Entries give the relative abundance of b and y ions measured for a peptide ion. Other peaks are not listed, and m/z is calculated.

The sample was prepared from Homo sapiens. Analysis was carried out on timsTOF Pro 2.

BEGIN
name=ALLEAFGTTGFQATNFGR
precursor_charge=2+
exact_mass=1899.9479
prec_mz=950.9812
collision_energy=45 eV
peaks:
    [298.213, 100%] (b3)
    [379.209, 47%] (y3)
    [427.255, 37%] (b4)
    [493.252, 39%] (y4)
    [498.292, 28%] (b5)
    [645.361, 49%] (b6)
    [665.337, 17%] (y6)
    [702.382, 26%] (b7)
    [793.395, 12%] (y7)
    [803.430, 23%] (b8)
    [904.477, 30%] (b9)
    [940.464, 29%] (y8)
    [997.485, 64%] (y9)
    [1098.533, 47%] (y10)
    [1108.567, 47%] (b11)
    [1199.580, 20%] (y11)
    [1236.626, 11%] (b12)
    [1256.602, 47%] (y12)
    [1403.670, 26%] (y13)
    [1474.707, 24%] (y14)
END

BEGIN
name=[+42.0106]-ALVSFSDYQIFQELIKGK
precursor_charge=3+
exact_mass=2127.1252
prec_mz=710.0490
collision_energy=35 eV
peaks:
    [332.229, 52%] (y3)
    [445.313, 27%] (y4)
    [538.329, 60%] (y9^2)
    [558.397, 28%] (y5)
    [815.499, 34%] (y7)
    [962.567, 19%] (y8)
    [1008.046, 100%] (y17^2)
    [1075.651, 33%] (y9)
END

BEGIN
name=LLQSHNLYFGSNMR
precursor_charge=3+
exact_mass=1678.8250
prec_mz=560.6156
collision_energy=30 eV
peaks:
    [227.175, 13%] (b2)
    [347.188, 25%] (b6^2)
    [355.234, 15%] (b3)
    [356.166, 21%] (y6^2)
    [403.730, 25%] (b7^2)
    [420.202, 16%] (y3)
    [442.266, 5%] (b4)
    [507.234, 28%] (y4)
    [551.261, 3%] (y9^2)
    [564.256, 100%] (y5)
    [579.325, 25%] (b5)
    [619.790, 18%] (y10^2)
    [663.306, 12%] (y11^2)
    [693.368, 28%] (b6)
    [711.324, 61%] (y6)
    [727.336, 19%] (y12^2)
    [783.878, 18%] (y13^2)
    [806.452, 29%] (b7)
    [874.388, 13%] (y7)
    [969.515, 14%] (b8)
    [987.472, 9%] (y8)
    [1101.515, 15%] (y9)
    [1238.573, 11%] (y10)
    [1260.637, 8%] (b11)
    [1325.606, 18%] (y11)
END

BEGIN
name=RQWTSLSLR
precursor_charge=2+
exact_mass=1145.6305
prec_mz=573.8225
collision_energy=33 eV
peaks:
    [471.246, 56%] (b3)
    [488.319, 83%] (y4)
    [572.294, 54%] (b4)
    [659.326, 49%] (b5)
    [676.399, 57%] (y6)
    [772.410, 23%] (b6)
    [859.442, 69%] (b7)
    [862.478, 100%] (y7)
    [972.526, 21%] (b8)
    [990.537, 64%] (y8)
END

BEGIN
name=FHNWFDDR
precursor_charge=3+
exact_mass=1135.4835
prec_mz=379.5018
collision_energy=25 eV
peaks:
    [285.135, 88%] (b2)
    [290.146, 4%] (y2)
    [399.178, 69%] (b3)
    [405.173, 100%] (y3)
    [552.241, 33%] (y4)
    [585.257, 23%] (b4)
    [738.321, 15%] (y5)
    [852.363, 29%] (y6)
END

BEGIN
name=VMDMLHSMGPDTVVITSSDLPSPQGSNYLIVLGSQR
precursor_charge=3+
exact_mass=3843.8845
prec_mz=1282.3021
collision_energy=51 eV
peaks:
    [303.178, 50%] (y2)
    [447.231, 85%] (y4)
    [560.315, 53%] (y5)
    [658.278, 80%] (b12^2)
    [659.383, 98%] (y6)
    [707.812, 72%] (b13^2)
    [727.327, 96%] (b6)
    [757.346, 57%] (b14^2)
    [766.415, 72%] (y14^2)
    [772.468, 40%] (y7)
    [809.931, 63%] (y15^2)
    [813.888, 89%] (b15^2)
    [814.359, 32%] (b7)
    [858.457, 84%] (y16^2)
    [864.412, 19%] (b16^2)
    [885.552, 49%] (y8)
    [914.999, 74%] (y17^2)
    [945.399, 58%] (b8)
    [1002.421, 50%] (b9)
    [1008.957, 63%] (b19^2)
    [1016.029, 74%] (y19^2)
    [1048.615, 47%] (y9)
    [1059.545, 60%] (y20^2)
    [1065.499, 62%] (b20^2)
    [1110.069, 100%] (y21^2)
    [1114.026, 62%] (b21^2)
    [1157.542, 86%] (b22^2)
    [1162.658, 28%] (y10)
    [1249.690, 59%] (y11)
    [1306.711, 15%] (y12)
    [1414.616, 21%] (b13)
    [1422.243, 27%] (y27^2)
    [1480.677, 42%] (b28^2)
    [1513.685, 16%] (b14)
    [1531.823, 28%] (y14)
    [1537.219, 7%] (b29^2)
    [1593.761, 47%] (b30^2)
    [1626.769, 34%] (b15)
    [1628.319, 7%] (y31^2)
    [1699.838, 63%] (b32^2)
END

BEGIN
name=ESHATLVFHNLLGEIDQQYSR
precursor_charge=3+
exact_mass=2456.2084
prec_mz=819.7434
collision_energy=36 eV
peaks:
    [262.151, 3%] (y2)
    [354.141, 25%] (b3)
    [425.178, 58%] (b4)
    [425.214, 23%] (y3)
    [511.756, 28%] (b9^2)
    [519.746, 19%] (y8^2)
    [526.226, 21%] (b5)
    [548.257, 52%] (y9^2)
    [553.273, 16%] (y4)
    [568.778, 50%] (b10^2)
    [604.799, 35%] (y10^2)
    [625.320, 100%] (b11^2)
    [639.310, 17%] (b6)
    [681.331, 22%] (y5)
    [681.862, 28%] (b12^2)
    [710.373, 39%] (b13^2)
    [718.362, 31%] (y12^2)
    [738.378, 33%] (b7)
    [774.894, 43%] (b14^2)
    [786.892, 21%] (y13^2)
    [796.358, 30%] (y6)
    [831.436, 22%] (b15^2)
    [860.426, 40%] (y14^2)
    [885.446, 16%] (b8)
    [888.949, 32%] (b16^2)
    [909.442, 28%] (y7)
    [909.960, 23%] (y15^2)
    [952.979, 21%] (b17^2)
    [966.502, 40%] (y16^2)
    [1017.008, 30%] (b18^2)
    [1017.026, 16%] (y17^2)
    [1022.505, 19%] (b9)
    [1038.485, 8%] (y8)
    [1052.545, 21%] (y18^2)
    [1095.506, 44%] (y9)
    [1098.540, 18%] (b19^2)
    [1121.074, 22%] (y19^2)
    [1136.548, 25%] (b10)
    [1208.591, 19%] (y10)
    [1321.675, 10%] (y11)
    [1435.718, 6%] (y12)
END

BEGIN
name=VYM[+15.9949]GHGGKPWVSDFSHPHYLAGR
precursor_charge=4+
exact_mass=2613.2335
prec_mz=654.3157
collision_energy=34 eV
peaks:
    [358.696, 63%] (y6^2)
    [407.222, 100%] (y7^2)
    [423.700, 60%] (b8^2)
    [467.196, 41%] (b4)
    [579.325, 60%] (y5)
    [693.831, 72%] (y12^2)
    [716.384, 43%] (y6)
    [743.365, 85%] (y13^2)
    [813.437, 59%] (y7)
    [836.405, 34%] (y14^2)
    [846.393, 27%] (b8)
    [884.931, 60%] (y15^2)
    [901.409, 60%] (b16^2)
    [943.445, 38%] (b9)
    [1006.000, 56%] (y18^2)
END

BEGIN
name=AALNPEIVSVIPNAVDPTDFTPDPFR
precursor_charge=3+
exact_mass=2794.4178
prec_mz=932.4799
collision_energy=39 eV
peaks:
    [596.785, 100%] (y10^2)
    [631.320, 92%] (y5)
    [709.388, 71%] (b7)
    [732.367, 44%] (y6)
    [844.899, 70%] (y15^2)
    [994.463, 88%] (y8)
    [994.557, 57%] (b10)
    [1107.641, 96%] (b11)
    [1192.563, 91%] (y10)
    [1307.590, 79%] (y11)
END

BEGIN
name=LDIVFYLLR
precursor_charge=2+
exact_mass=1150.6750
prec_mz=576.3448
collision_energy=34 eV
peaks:
    [229.118, 12%] (b2)
    [288.203, 1%] (y2)
    [342.202, 12%] (b3)
    [401.287, 15%] (y3)
    [441.271, 10%] (b4)
    [564.350, 16%] (y4)
    [588.339, 5%] (b5)
    [711.419, 100%] (y5)
    [810.487, 61%] (y6)
    [923.571, 24%] (y7)
    [1038.598, 6%] (y8)
END

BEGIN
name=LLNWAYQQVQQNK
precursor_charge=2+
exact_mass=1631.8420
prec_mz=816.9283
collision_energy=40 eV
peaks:
    [341.218, 76%] (b3)
    [389.214, 76%] (y3)
    [517.273, 100%] (y4)
    [527.298, 90%] (b4)
    [598.335, 78%] (b5)
    [616.341, 22%] (y5)
    [744.400, 80%] (y6)
    [872.458, 86%] (y7)
    [889.457, 62%] (b7)
    [1017.515, 74%] (b8)
    [1035.522, 45%] (y8)
    [1106.559, 77%] (y9)
    [1292.638, 71%] (y10)
    [1406.681, 23%] (y11)
END